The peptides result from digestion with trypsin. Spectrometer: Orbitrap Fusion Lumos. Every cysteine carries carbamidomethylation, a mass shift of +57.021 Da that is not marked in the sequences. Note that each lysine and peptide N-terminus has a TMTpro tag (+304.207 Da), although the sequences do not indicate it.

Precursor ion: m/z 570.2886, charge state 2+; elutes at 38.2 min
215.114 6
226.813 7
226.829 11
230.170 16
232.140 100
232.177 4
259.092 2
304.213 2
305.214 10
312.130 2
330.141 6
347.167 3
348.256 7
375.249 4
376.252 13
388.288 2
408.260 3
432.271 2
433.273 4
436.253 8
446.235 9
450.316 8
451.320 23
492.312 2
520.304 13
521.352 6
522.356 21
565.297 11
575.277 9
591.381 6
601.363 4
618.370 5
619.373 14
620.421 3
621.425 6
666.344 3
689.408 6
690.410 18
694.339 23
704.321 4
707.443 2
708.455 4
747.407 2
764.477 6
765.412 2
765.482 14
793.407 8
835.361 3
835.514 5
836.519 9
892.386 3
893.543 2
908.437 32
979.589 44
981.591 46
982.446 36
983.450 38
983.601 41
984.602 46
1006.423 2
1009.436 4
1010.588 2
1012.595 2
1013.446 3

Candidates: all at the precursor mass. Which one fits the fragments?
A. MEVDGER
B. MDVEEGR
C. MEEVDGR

C, which is MEEVDGR.

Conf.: 99%
Peak assignments: y2-NH3 at 215.114 | y2 at 232.140 | cleaved tag at 305.214 | y3-NH3 at 330.141 | y3 at 347.167 | a1 at 408.260 | b1 at 436.253 | y4 at 446.235 | b2 at 565.297 | y5 at 575.277 | a3 at 666.344 | b3 at 694.339 | y6 at 704.321 | a4 at 765.412 | b4 at 793.407 | b5 at 908.437